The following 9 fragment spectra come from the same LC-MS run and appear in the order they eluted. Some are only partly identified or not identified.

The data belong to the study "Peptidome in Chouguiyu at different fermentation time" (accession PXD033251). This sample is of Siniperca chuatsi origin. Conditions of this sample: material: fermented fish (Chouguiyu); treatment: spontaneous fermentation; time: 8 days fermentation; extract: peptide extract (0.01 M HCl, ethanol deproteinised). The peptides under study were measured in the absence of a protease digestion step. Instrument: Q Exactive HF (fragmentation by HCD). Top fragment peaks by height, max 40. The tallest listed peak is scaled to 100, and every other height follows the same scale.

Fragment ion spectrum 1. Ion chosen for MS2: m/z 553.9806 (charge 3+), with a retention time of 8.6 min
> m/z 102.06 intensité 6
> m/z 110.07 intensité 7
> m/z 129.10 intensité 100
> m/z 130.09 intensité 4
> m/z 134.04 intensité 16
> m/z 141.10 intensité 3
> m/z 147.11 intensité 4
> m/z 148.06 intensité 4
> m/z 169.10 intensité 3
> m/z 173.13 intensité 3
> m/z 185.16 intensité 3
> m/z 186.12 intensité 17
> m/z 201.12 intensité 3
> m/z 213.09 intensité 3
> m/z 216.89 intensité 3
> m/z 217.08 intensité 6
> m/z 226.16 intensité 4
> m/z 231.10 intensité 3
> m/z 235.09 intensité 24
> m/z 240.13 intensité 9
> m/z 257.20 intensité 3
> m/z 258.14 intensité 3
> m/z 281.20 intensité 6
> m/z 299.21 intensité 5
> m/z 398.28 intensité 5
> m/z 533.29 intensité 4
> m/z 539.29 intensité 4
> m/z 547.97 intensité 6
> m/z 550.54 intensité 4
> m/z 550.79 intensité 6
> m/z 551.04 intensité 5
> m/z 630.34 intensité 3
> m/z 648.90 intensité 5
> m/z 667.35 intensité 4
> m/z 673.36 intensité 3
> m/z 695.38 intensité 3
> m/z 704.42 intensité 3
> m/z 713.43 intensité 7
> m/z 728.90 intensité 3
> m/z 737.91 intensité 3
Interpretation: GKLVKKEGGKATVETD
Conf.: 90%
Not ruled out: none
Annotated peaks: 102.06: immonium E, 134.04: y1, 141.10: b3-H2O²⁺, 169.10: b2-NH3, 186.12: b2, 217.08: y2-H2O, 235.09: y2, 281.20: b3-H2O, 299.21: b3, 398.28: b4, 648.90: b13²⁺, 704.42: b14-H2O²⁺, 713.43: b14²⁺, 728.90: y14-H2O²⁺, 737.91: y14²⁺

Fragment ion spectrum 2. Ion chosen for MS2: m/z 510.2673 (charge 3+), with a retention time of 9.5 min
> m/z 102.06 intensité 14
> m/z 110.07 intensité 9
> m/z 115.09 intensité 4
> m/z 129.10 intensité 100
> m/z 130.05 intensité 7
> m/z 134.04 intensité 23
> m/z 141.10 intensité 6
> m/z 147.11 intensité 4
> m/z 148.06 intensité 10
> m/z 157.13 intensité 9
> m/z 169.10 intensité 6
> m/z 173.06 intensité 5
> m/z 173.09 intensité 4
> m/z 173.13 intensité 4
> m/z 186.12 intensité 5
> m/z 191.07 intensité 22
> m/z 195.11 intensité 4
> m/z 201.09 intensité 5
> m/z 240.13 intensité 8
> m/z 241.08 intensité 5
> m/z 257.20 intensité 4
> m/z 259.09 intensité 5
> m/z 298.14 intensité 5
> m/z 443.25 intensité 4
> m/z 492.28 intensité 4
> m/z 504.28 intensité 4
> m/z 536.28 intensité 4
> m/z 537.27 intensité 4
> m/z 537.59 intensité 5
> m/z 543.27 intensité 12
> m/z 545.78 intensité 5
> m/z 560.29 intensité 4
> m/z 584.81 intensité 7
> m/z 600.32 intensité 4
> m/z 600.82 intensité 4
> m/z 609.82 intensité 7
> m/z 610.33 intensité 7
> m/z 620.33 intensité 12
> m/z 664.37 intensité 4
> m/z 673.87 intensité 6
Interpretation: KKEVKEEPAEAVGD
Conf.: 90%
Not ruled out: none
Annotated peaks: 102.06: immonium E, 129.10: b2²⁺, 134.04: y1, 141.10: internal-PA-CO, 169.10: internal-PA, 173.06: y2-H2O, 173.09: internal-AE-CO, 191.07: y2, 201.09: internal-AE, 241.08: internal-EE-H2O, 257.20: b2, 259.09: internal-EE, 298.14: internal-EPA, 584.81: b10²⁺, 620.33: b11²⁺

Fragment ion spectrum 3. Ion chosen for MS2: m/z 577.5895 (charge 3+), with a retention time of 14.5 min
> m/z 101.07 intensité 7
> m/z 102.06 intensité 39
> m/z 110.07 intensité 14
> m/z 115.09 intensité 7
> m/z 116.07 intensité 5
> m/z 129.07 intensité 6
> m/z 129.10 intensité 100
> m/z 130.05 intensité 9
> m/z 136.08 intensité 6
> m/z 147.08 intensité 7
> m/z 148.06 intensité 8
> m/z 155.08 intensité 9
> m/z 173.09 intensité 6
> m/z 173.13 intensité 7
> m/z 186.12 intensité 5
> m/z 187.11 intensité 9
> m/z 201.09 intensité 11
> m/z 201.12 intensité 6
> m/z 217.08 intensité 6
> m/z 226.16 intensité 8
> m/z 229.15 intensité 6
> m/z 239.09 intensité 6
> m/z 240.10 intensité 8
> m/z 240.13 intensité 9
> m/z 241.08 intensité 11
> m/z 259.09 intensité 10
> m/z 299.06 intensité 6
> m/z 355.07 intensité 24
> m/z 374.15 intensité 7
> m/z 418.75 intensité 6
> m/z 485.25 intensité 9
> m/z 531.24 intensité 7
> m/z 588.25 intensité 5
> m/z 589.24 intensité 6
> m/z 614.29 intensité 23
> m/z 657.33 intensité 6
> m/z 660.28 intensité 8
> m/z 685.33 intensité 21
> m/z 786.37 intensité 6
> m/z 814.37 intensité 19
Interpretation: RQAEEAEEQANTHMS
Conf.: 90%
Not ruled out: none
Annotated peaks: 101.07: immonium Q, 102.06: immonium E, 110.07: immonium H, 374.15: y3, 485.25: b4, 589.24: y5, 614.29: b5, 657.33: a6, 660.28: y6, 685.33: b6, 786.37: a7, 814.37: b7

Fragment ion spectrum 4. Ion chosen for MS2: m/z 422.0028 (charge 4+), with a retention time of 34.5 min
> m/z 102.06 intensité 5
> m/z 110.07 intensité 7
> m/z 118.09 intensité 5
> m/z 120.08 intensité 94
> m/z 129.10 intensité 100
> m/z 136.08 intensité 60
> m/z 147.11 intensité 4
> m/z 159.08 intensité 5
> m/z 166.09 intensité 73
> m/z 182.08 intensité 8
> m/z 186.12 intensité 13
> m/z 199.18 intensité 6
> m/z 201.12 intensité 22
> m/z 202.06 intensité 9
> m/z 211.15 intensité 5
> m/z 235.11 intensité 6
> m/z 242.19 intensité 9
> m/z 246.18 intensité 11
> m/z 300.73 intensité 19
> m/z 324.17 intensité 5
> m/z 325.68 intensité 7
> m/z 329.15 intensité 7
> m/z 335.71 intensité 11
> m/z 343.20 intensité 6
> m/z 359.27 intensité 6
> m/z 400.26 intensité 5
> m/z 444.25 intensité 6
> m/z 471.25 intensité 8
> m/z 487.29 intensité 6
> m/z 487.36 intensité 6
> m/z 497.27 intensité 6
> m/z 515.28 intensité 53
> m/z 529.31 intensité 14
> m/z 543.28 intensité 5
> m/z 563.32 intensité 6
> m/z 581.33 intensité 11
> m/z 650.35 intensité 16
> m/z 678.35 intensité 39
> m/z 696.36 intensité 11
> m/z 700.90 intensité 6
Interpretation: VGKADKEIEDLKIKV
Conf.: 98%
Not ruled out: none
Annotated peaks: 102.06: immonium E, 118.09: y1, 129.10: a2, 246.18: y2, 300.73: y5²⁺, 359.27: y3, 471.25: b5, 487.36: y4, 529.31: y14³⁺, 543.28: b10²⁺, 581.33: b6-H2O, 700.90: y12²⁺

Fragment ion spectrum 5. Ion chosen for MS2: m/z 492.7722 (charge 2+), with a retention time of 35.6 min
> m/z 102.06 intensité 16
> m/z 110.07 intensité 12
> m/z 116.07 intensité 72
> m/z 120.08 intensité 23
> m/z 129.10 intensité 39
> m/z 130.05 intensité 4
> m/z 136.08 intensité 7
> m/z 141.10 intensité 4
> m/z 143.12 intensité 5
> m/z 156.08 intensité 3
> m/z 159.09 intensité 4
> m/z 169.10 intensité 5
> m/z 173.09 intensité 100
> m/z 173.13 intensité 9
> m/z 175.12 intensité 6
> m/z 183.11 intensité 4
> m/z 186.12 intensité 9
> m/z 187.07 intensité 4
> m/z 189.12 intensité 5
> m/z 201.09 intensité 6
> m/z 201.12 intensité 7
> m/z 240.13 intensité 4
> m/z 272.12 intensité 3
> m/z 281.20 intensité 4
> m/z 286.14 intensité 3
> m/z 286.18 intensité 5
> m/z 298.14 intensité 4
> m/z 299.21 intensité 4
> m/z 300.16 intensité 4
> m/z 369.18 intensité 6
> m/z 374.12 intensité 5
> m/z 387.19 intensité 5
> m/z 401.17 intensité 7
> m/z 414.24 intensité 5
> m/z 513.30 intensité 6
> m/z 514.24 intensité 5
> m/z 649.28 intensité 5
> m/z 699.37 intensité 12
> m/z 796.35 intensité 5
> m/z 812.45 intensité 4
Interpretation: GKIDVGEIGP
Conf.: 98%
Not ruled out: none
Annotated peaks: 102.06: immonium E, 116.07: y1, 169.10: b2-NH3, 173.09: y2, 186.12: b2, 187.07: internal-GE, 272.12: internal-DVG, 281.20: b3-H2O, 286.14: internal-VGE, 286.18: y3, 299.21: b3, 300.16: internal-GEI, 401.17: internal-DVGE, 414.24: b4, 513.30: b5, 699.37: b7, 812.45: b8

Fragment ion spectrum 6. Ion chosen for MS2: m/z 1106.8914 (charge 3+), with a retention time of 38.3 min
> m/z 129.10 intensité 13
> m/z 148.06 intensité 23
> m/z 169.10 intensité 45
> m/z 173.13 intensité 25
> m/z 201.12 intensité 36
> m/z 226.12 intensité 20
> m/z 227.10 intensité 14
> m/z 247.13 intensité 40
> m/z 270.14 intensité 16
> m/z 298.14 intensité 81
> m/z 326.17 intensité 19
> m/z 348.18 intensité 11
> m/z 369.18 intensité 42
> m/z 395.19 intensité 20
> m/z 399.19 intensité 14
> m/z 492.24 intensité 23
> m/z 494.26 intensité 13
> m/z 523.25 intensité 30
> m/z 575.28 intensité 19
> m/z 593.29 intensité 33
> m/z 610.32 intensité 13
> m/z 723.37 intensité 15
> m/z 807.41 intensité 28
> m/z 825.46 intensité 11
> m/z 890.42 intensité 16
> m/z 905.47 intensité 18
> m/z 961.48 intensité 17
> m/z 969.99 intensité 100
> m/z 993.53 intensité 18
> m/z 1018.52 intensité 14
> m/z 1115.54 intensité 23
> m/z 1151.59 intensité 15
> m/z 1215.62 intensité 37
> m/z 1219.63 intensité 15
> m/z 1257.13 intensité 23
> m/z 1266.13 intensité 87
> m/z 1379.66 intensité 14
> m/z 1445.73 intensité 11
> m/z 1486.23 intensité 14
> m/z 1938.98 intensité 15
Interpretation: not identified

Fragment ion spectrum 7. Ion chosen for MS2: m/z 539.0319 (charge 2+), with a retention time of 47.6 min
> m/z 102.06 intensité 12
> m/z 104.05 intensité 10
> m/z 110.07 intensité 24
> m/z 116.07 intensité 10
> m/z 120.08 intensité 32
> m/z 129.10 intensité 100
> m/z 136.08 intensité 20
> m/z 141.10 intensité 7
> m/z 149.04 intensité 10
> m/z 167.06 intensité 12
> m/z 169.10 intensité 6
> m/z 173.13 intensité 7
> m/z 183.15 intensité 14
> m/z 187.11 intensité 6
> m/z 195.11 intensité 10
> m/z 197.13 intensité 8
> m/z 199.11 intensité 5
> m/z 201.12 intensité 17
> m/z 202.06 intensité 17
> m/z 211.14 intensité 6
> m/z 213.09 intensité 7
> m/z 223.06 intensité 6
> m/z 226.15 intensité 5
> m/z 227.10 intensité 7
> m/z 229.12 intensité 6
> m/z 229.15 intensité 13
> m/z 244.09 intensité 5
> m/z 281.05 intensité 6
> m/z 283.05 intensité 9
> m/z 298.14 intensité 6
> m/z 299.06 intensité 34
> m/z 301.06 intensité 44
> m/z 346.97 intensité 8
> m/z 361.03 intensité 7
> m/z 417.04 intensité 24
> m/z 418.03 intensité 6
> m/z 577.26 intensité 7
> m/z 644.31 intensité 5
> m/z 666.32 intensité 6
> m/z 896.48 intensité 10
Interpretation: unknown

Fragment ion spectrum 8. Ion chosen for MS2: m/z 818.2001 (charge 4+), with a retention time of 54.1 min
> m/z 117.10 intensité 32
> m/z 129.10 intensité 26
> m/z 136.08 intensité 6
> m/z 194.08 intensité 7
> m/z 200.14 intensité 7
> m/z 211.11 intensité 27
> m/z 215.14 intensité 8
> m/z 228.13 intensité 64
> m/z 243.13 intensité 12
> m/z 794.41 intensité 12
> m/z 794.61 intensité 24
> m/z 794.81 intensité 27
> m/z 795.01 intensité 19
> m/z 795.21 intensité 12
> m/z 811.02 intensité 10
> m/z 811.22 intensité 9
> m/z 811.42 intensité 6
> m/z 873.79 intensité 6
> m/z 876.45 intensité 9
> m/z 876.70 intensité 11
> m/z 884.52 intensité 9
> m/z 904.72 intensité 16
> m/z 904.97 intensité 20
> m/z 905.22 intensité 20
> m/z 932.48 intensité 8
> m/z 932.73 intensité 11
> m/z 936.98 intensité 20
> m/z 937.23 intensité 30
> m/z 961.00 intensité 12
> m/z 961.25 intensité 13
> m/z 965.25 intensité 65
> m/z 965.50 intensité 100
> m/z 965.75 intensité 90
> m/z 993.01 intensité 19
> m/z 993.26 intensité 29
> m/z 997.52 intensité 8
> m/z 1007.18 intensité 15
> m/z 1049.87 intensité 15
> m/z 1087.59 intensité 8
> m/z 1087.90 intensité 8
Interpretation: unknown

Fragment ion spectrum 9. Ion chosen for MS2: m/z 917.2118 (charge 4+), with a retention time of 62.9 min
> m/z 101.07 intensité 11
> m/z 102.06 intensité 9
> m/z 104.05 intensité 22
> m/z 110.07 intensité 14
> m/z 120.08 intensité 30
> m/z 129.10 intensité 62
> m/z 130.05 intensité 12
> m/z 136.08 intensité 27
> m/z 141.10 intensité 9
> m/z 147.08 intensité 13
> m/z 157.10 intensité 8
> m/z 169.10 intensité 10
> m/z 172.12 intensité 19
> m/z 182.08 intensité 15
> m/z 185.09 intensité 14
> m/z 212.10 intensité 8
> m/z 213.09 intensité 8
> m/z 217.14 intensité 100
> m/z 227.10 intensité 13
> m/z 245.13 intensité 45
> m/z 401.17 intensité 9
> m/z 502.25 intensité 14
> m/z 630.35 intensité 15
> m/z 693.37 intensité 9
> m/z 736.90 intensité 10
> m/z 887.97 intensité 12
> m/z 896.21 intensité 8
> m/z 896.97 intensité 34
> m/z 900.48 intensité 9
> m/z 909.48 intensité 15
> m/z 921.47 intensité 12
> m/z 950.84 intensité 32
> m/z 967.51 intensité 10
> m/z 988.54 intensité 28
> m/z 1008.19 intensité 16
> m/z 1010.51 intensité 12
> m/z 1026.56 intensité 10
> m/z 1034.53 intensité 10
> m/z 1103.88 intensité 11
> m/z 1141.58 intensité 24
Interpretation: none found